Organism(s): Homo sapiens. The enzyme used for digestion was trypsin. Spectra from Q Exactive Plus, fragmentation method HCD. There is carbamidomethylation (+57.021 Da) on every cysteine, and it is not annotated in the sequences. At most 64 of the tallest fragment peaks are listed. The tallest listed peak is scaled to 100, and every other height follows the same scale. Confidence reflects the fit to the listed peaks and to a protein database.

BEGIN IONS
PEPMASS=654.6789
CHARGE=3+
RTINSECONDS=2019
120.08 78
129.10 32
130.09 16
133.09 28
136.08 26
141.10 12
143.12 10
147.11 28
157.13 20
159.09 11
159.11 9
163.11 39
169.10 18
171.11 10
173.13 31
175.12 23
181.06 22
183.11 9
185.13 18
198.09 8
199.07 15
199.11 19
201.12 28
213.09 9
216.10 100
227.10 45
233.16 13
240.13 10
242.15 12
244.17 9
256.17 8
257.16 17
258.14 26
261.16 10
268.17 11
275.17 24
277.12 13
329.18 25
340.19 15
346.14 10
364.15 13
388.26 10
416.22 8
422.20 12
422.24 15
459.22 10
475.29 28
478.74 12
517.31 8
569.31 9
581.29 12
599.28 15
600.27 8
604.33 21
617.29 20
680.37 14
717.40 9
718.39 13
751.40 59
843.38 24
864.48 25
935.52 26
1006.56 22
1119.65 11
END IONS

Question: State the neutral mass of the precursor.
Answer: In daltons, 1961.015, from (m/z − 1.00728) × 3.

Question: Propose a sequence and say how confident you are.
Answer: SQISSNPELAAIFESIQK
Confidence: 99%

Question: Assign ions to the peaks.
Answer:
147.11 y1
275.17 y2
388.26 y3
475.29 y4
604.33 y5
751.40 y6
864.48 y7
935.52 y8
1006.56 y9
1119.65 y10
216.10 b2
329.18 b3
416.22 b4
617.29 b6
843.38 b8
129.10 y1-18
130.09 y1-17
257.16 y2-18
258.14 y2-17
198.09 b2-18
199.07 b2-17
599.28 b6-18
600.27 b6-17
157.13 internal LA-28
173.13 internal IS-28
183.11 internal IS-18
185.13 internal LA
199.11 internal PE-28
201.12 internal IS
227.10 internal PE
233.16 internal IF-28
242.15 internal QI
256.17 internal LAA
261.16 internal IF
277.12 internal FE
340.19 internal PEL
346.14 internal FES-18
364.15 internal FES
120.08 immonium F

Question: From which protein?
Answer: Cullin-associated NEDD8-dissociated protein 1 (CAND1, Q86VP6), residues 1200 to 1217.